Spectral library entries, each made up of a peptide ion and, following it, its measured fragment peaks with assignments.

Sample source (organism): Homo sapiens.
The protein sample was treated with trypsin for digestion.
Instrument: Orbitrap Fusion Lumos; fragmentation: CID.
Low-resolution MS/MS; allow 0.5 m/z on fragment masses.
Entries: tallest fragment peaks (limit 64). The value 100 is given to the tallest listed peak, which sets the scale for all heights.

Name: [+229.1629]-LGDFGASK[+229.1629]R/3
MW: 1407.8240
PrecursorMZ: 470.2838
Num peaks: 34
175.01 2
230.10 2
396.81 1
414.11 2
434.90 1
438.29 44
439.29 3
443.21 1
444.29 2
447.80 100 y6++
448.81 3
452.11 1
456.48 4
458.48 1
459.69 1
461.21 4
464.26 5 parent-H2O+++
514.27 2
515.21 41 b3
516.19 7 b3 isotope
533.88 1
590.40 2
602.28 2
617.18 1
617.79 5 b8++
618.51 2
619.24 1
626.06 10
627.00 11
627.88 7
665.73 1
716.30 1
719.22 2
765.24 1
Estimated probability: 98%

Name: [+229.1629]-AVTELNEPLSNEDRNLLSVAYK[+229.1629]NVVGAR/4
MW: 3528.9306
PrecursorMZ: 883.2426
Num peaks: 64
603.70 13
630.34 79 b4
631.13 13
668.68 16
743.41 10 b5
772.79 11
801.19 10
818.76 18
828.17 16
830.26 11
832.43 14
834.92 10
838.53 9
843.30 10
844.16 16
847.65 13
848.81 98 y21+++
849.51 21
851.35 20
852.01 20
853.11 11
855.42 12
856.75 13
857.54 13 b6
861.23 15
862.14 75
863.02 11
865.30 26
867.45 42 y14++
868.51 24
870.12 11
871.10 55
872.18 22
873.45 15
874.48 25
923.55 19
945.17 10 y15++
967.60 23
972.69 19 y7
978.08 14
986.38 38 b7
987.32 12 b7 isotope
1010.66 26
1044.13 21
1044.89 14
1076.54 13
1077.31 43 y27+++
1095.52 16
1100.98 28
1101.83 11
1104.49 9
1113.12 14 b18++
1119.55 52 b27+++
1125.11 100
1125.90 50
1159.68 9
1194.55 10
1197.44 15
1236.89 12
1237.86 10
1242.33 10
1247.00 35
1264.34 13
1272.61 13 y21++
Estimated probability: 99%

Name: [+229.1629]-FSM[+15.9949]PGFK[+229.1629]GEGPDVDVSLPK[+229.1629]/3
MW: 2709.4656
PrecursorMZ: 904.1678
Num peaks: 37
377.11 1 b1
473.24 7 y2
611.17 1 b3
673.32 2 y4
696.47 3
725.08 1
728.39 4 b9++
772.34 5 y5
773.29 3 y5 isotope
830.93 5
831.82 2
862.96 7 b12++
877.20 3
883.02 100
884.17 1
887.40 2 y6
888.55 1
937.93 5
938.79 1
970.05 8 b14++
970.75 2
986.36 4 y7
987.53 3 y7 isotope
1019.66 2 b15++
1050.67 4 y16++
1051.44 1
1062.94 1
1087.63 2
1110.62 1
1119.68 5 b17++
1135.83 1
1167.53 1
1244.75 1
1245.70 2
1255.54 2 y10
1277.08 2
1277.91 3
Estimated probability: 99%

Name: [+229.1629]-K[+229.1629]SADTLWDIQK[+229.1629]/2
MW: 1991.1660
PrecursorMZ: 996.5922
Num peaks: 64
376.15 12 y1
487.29 3 y2-NH3
504.21 12 y2
587.26 11 b1
616.40 3
617.33 72 y3
618.26 8 y3 isotope
630.68 3 b7++
674.33 5 b2
688.31 15 b8++
732.28 12 y4
744.71 4
745.35 5 b3
763.40 3
809.09 5
859.37 9
860.39 88 b4
861.37 11 b4 isotope
882.07 3
908.99 5
910.51 3
917.65 25
918.49 30 y5
919.46 17 y5 isotope
961.37 7 b5
964.26 7
969.56 2
973.55 4
974.49 17
978.48 5
987.46 23 parent-H2O++
1031.37 7 y6
1074.46 12 b6
1075.37 3 b6 isotope
1096.31 3
1131.62 3
1132.46 64 y7
1133.50 16 y7 isotope
1232.58 3 a7
1247.50 10 y8
1260.56 10 b7
1278.57 4
1318.57 5 y9
1357.56 4 b8-H2O
1374.71 8
1375.57 100 b8
1376.59 23 b8 isotope
1405.59 21 y10
1406.52 5 y10 isotope
1488.61 15 b9
1489.56 3 b9 isotope
1616.71 13 b10
1617.70 6 b10 isotope
1634.62 4
1635.56 2
1762.83 7
1816.78 3
1819.77 3
1833.72 10
1834.80 26
1835.82 10
1836.80 11
1837.77 16
1838.72 4
Estimated probability: 99%

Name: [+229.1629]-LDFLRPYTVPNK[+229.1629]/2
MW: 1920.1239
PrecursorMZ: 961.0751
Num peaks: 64
376.15 10 y1
458.16 14 b2
587.25 53 y3
588.25 7
605.33 4 b3
658.90 4
686.36 5 y4
718.29 5 b4
732.38 100 y10++
733.32 4
773.39 5
781.30 5
782.25 4
789.82 8 y11++
832.37 6
846.58 5 a5
857.41 5 b5-NH3
873.54 6
874.42 20 b5
882.43 16
883.54 12
928.67 4
930.02 8
931.13 14
936.27 22
936.98 7
939.02 24
939.63 9
940.26 4
943.21 6
944.06 10
945.06 6
952.17 44 parent-H2O++
953.05 6
1008.47 6
1009.26 7
1010.27 6
1046.57 4
1047.45 26 y7
1048.38 4 y7 isotope
1203.49 4 y8
1204.36 4
1235.50 4 b8
1290.57 7
1306.63 14 a9
1307.56 6
1316.63 7
1334.63 39 b9
1335.66 8 b9 isotope
1463.71 18 y10
1464.67 7 y10 isotope
1545.73 8 b11
1546.74 4 b11 isotope
1563.67 5
1578.78 6 y11
1691.73 6
1745.90 4
1746.83 4
1762.84 13
1763.82 25
1764.76 13
1765.75 13
1766.79 17
1767.87 5
Estimated probability: 99%